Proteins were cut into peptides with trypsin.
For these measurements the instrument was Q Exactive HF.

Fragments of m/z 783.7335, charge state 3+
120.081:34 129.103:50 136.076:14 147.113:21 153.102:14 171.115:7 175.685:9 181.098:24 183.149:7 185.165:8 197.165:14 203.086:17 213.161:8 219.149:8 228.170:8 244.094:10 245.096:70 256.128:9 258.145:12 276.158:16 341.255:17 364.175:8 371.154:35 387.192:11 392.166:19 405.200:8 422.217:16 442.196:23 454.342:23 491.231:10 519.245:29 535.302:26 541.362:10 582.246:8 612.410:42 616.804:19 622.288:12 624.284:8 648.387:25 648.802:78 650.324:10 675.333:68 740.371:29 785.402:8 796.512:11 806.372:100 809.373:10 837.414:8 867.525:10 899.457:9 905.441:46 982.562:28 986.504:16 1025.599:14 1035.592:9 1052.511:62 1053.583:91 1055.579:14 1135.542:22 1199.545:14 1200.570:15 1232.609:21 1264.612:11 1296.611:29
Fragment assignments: 147.113 y1 +K, 276.158 y2 +E, 405.200 y3 +E, 519.245 y4 +N, 675.333 y6 +GV, 806.372 y7 +M, 905.441 y8 +V, 1052.511 y9 +F, 1199.545 y10 +M[+15.9949], 1296.611 y11 +P, 648.802 y11++, 228.170 b2 +KV, 341.255 b3 +I, 454.342 b4 +I, 612.410 b6 +SA, 867.525 b9 +PSA, 982.562 b10 +D, 1053.583 b11 +A, 129.103 y1-H2O, 258.145 y2-H2O, 387.192 y3-H2O, 1135.542 y10-CH4SO, 1232.609 y11-CH4SO, 616.804 y11-CH4SO++, 1035.592 b11-H2O, 1025.599 a11, 185.165 internal VI-CO, 213.161 internal VI, 244.094 internal NE, 245.096 internal PM[+15.9949], 256.128 internal SAP, 392.166 internal PM[+15.9949]F, 442.196 internal PSADA, 491.231 internal PM[+15.9949]FV, 120.081 imm(F)
Top candidate: KVIISAPSADAPM[+15.9949]FVMGVNEEK
How sure: 0.99
PTMs: oxidation on M13 | Molecular formula: C103H169N25O33S2 | Theoretical neutral mass: 2348.1756 Da | Bonds covered: 16 of 21 | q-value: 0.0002 | Protein: Glyceraldehyde-3-phosphate dehydrogenase (GAPDH, A0A4Y5WRP7) | Residues: 68-89 | Measured neutral mass: 2348.179 Da